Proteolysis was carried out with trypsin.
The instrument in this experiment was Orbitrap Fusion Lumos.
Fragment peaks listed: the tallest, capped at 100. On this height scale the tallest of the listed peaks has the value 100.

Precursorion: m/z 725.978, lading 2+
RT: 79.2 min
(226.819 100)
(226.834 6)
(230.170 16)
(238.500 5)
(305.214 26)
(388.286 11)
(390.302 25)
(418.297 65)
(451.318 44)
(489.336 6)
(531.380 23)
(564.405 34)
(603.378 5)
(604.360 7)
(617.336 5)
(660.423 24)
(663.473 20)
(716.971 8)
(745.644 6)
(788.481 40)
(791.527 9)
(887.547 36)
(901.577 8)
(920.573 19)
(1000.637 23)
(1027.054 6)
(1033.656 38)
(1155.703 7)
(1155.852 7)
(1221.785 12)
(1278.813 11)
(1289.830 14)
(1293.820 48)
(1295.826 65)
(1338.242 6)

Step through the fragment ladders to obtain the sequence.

The uncharged mass of the precursor at m/z 725.978 (2+) is 1449.941 Da.

y ladder, read from the C-terminal end, beginning with water plus a proton (19.018):
y1 451.318: +432.300 = K(+304.21)
y2 564.405: +113.087 = L/I
y3 663.473: +99.068 = V
y4 791.527: +128.054 = Q
y5 920.573: +129.046 = E
y6 1033.656: +113.083 = L/I
Step from the final y ion to the whole peptide (MH+): 417.29 = L/I with the terminal +304.21

Take a proton (1.007) as the start and read the b series from the N-terminus:
b1 418.297: +417.290 = L/I with the terminal +304.21
b2 531.380: +113.083 = L/I
b3 660.423: +129.043 = E
b4 788.481: +128.058 = Q
b5 887.547: +99.066 = V
b6 1000.637: +113.090 = L/I
Last b ion to MH+ minus water: 432.30 = K(+304.21)

It matches (+304.21)-IIEQVLK(+304.21), which is 1449.942 Da by calculation. The steps do not tell L from I, so the letters chosen there are not shown by the ladders.

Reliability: 0.99
Assignments:
b1: 418.297
y1: 451.318
b4: 788.481
y6: 1033.656
b5: 887.547
y2: 564.405
tag ion: 305.214
a1: 390.302
b3: 660.423
b2: 531.380
b6: 1000.637
y3: 663.473
y5: 920.573
y4: 791.527
prec-18(2+): 716.971